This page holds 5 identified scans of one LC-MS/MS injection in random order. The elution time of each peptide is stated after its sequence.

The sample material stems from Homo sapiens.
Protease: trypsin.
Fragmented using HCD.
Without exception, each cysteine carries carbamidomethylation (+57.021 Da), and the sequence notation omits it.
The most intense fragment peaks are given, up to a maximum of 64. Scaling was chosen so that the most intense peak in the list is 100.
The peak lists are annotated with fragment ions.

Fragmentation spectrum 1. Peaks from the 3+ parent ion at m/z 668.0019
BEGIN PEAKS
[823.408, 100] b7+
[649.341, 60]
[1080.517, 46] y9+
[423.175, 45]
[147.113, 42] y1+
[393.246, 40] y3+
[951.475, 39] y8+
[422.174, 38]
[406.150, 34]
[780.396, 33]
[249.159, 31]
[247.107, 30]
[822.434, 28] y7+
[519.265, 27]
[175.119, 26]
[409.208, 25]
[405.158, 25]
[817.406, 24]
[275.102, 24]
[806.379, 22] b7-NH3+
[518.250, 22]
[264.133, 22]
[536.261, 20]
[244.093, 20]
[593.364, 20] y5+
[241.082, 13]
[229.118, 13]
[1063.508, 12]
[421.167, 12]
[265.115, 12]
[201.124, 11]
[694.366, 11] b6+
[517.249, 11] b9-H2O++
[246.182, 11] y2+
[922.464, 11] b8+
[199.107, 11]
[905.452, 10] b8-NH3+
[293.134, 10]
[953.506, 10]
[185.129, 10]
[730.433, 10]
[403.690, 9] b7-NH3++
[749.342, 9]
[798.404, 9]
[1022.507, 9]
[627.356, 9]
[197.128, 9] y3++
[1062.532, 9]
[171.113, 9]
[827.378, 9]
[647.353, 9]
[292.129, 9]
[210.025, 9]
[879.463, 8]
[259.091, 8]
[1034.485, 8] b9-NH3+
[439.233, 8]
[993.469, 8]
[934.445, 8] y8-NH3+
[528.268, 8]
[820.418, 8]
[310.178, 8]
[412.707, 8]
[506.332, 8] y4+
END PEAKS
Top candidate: [+43.0058]-KSHIANEVEENDSIFVK
Conf.: 0.99
Retention time: 89.1 min

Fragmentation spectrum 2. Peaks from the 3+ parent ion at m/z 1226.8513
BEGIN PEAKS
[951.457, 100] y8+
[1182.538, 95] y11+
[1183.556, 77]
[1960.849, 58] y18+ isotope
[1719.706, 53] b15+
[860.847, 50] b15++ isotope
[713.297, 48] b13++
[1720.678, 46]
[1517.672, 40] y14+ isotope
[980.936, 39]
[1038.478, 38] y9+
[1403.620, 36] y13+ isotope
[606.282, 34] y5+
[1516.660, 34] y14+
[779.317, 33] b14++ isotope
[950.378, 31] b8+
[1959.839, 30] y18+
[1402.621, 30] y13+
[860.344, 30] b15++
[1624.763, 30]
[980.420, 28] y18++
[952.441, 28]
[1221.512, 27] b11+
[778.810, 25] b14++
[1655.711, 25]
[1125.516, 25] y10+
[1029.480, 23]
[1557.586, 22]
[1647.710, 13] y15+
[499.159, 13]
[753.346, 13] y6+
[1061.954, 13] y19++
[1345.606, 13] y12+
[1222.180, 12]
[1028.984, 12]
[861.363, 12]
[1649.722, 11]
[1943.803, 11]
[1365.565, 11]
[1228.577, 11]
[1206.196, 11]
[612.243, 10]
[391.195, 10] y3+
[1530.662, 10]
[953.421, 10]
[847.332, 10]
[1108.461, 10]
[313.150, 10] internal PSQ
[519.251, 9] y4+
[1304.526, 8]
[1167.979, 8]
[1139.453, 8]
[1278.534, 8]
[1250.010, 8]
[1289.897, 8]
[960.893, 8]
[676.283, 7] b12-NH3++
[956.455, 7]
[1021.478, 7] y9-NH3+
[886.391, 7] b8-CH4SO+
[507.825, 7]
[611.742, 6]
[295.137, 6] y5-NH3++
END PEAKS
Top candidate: [+43.0058]-M[+15.9949]NGHISNHPSSFGMYPSQMNGYGSSPTFSQTDR
Conf.: 0.99
Retention time: 134.1 min

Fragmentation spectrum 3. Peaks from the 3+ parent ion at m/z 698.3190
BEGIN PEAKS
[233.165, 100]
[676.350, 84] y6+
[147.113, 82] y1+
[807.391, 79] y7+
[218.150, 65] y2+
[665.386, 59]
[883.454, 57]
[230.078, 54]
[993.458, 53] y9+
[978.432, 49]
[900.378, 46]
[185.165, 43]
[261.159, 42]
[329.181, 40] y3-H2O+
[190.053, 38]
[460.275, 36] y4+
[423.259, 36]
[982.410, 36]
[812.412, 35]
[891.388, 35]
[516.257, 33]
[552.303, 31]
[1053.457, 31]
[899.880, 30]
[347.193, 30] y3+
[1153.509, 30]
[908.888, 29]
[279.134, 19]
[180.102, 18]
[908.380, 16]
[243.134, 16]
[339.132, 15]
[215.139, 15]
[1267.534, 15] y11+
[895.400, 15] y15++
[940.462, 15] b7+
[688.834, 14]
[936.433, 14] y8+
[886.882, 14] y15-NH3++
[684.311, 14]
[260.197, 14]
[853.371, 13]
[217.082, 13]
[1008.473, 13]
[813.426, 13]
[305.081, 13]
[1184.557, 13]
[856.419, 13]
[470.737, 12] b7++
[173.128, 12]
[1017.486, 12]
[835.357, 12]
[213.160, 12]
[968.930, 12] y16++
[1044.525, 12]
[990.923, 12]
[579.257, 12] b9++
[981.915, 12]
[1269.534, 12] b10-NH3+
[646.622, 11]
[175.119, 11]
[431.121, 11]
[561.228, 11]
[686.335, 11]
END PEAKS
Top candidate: [+43.0058]-IFQEHKNCGEMSEIEAK
Conf.: 0.99
Retention time: 60.2 min

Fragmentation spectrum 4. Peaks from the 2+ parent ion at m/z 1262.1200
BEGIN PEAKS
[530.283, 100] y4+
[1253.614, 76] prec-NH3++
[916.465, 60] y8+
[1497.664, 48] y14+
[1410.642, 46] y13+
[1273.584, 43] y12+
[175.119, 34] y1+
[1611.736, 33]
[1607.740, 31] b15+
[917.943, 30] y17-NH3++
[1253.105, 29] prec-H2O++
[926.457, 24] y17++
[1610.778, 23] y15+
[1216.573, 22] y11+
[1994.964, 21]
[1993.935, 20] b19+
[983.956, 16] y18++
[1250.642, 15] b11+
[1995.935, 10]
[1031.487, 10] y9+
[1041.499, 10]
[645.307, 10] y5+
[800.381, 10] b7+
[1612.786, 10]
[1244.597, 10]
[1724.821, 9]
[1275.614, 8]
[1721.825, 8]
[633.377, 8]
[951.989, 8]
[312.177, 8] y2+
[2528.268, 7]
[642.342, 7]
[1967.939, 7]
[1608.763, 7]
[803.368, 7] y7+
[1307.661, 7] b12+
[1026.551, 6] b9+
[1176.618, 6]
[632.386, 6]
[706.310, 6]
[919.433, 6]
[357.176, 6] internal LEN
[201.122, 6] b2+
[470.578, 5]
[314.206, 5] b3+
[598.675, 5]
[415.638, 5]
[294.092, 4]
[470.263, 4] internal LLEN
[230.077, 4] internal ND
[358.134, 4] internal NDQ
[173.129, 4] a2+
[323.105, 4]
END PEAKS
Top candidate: SLLENDQLLSHGGQDLSADAFHR
Conf.: 0.99
Retention time: 137.4 min

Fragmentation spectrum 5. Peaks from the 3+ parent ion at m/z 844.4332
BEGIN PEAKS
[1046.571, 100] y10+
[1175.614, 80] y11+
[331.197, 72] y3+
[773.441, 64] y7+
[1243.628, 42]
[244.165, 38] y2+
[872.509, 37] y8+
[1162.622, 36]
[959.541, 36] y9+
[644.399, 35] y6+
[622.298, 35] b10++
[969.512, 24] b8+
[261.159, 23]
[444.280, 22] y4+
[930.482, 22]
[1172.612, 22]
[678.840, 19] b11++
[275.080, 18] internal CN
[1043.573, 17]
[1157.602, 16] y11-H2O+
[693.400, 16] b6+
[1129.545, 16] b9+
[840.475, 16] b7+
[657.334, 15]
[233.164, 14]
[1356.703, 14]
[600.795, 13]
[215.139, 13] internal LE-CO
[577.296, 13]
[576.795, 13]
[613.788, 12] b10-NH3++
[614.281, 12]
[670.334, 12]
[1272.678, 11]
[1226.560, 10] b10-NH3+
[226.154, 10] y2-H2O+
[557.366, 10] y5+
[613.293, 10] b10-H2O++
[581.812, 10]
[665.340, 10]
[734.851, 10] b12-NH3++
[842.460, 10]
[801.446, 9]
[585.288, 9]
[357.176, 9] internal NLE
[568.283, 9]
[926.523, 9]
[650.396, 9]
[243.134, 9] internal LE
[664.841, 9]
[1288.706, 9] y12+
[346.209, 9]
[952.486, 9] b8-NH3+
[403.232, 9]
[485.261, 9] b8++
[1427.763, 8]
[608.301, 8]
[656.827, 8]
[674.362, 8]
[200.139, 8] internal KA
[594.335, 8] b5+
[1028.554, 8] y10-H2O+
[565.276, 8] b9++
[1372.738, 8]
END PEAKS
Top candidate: [+43.0058]-LTKAHVFECNLESSVESIISPK
Conf.: 0.95
Could also be: LTK[+43.0058]AHVFECNLESSVESIISPK, probability 0.05
Positional isomers that this scan does not fully resolve.
Retention time: 219.4 min